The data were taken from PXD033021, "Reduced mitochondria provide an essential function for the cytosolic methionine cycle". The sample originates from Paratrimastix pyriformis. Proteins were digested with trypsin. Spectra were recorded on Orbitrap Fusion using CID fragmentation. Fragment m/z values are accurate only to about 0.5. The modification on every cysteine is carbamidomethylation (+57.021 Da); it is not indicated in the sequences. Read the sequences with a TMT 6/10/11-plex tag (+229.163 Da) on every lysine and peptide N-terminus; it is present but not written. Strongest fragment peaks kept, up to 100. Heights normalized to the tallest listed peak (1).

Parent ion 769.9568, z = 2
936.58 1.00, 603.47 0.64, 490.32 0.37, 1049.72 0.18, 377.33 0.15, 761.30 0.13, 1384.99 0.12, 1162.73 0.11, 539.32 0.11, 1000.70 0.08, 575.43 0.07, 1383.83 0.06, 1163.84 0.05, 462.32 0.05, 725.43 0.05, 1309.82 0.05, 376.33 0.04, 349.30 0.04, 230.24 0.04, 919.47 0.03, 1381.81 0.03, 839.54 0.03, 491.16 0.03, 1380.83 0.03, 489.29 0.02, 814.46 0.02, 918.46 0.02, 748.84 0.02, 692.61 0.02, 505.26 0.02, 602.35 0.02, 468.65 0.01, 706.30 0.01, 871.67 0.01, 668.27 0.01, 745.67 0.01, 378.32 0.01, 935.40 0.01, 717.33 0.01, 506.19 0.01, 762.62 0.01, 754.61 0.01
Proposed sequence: FLLPNGQ[Deamidated]YK
Posterior probability: 0.99
PTMs: deamidation on Q7
Elemental formula: C68[13C]8H117N13[15N]2O18
Explained intensity: 84%
Bonds covered: 8 of 8
Source protein: Ribosomal protein L32 (PAPYR_203, A0ABQ8UV44)
Residues: 60-68
Organism: Paratrimastix pyriformis
Neutral mass: 1537.899 Da
Assignments: 936.58 = y6, 603.47 = b3, 490.32 = b2, 1049.72 = y7, 377.33 = b1, 761.30 = p-H2O 2+, 1162.73 = y8, 539.32 = y2, 1000.70 = b7, 575.43 = a3, 462.32 = a2, 725.43 = y4, 376.33 = y1, 349.30 = a1, 919.47 = y6-NH3, 839.54 = y5, 491.16 = b2 isotope, 814.46 = b5, 871.67 = b6, 378.32 = b1 isotope